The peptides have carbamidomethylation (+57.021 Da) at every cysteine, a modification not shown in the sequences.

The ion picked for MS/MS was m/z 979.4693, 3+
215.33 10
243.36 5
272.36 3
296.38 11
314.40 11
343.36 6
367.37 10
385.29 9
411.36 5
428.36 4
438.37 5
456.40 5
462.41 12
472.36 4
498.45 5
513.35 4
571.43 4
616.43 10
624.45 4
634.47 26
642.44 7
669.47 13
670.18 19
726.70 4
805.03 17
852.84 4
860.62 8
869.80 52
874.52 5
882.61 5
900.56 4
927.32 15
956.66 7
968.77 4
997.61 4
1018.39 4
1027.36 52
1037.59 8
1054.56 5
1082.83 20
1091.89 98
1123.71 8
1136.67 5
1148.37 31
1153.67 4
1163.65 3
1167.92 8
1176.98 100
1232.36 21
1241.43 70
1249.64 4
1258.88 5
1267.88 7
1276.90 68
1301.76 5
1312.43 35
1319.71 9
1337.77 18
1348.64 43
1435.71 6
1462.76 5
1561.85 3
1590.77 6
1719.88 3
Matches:
1. EIAAAEGIEVTDEGVDALVYAADGDMRR (secure, 99%)
Elemental formula: C123H198N34O47S
Calculated monoisotopic mass: 2935.3869 Da
Intensity explained: 82%
Bond coverage: 16 of 27
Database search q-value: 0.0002
Observed mass: 2935.386 Da
Order not fixed by the main ion series: E1-I2, V10-T11, G14-D16, A17-L18, Y20-D23, G24-D25, M26-R28
Assigned peaks: 1176.98 is y22 2+ | 1091.89 is y20 2+ | 1241.43 is y23 2+ | 1276.90 is y24 2+ | 869.80 is y16 2+ | 1027.36 is y19 2+ | 1312.43 is y25 2+ | 1148.37 is y21 2+ | 634.47 is y5 | 1232.36 is y23-H2O 2+ | 1082.83 is y20-H2O 2+ | 1337.77 is y12 | 805.03 is y15 2+ | 927.32 is y17 2+ | 669.47 is y12 2+ | 462.41 is y3 | 314.40 is b3 | 296.38 is b3-H2O | 215.33 is a2 | 616.43 is y5-H2O | 367.37 is b4-H2O | 385.29 is b4 | 1319.71 is y12-H2O | 1037.59 is y9-NH3 | 860.62 is y16-H2O 2+ | 642.44 is b7 | 1267.88 is y24-H2O 2+ | 1435.71 is y13-NH3 | 243.36 is b2 | 1054.56 is y9 | 1136.67 is y10-NH3 | 438.37 is b5-H2O | 456.40 is b5 | 874.52 is y8-NH3 | 428.36 is a5 | 624.45 is b7-H2O | 968.77 is y18-H2O 2+ | 1153.67 is y10 | 1249.64 is y11-NH3

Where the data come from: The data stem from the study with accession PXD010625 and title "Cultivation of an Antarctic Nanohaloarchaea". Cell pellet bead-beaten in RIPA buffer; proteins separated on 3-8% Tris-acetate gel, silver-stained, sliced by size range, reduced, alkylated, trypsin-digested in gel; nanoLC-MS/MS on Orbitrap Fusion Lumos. Sample conditions: run type: fraction series; organism: Candidatus Nanohaloarchaeum antarcticus with Halorubrum lacusprofundi (enrichment co-culture); material: cells (whole cell protein extract); extract: SDS-PAGE gel slice, in-gel trypsin digest; fraction: gel slice below 52 kDa. Protease: trypsin. MS instrument: Orbitrap Fusion Lumos. Expect fragment mass errors of up to 0.5 m/z.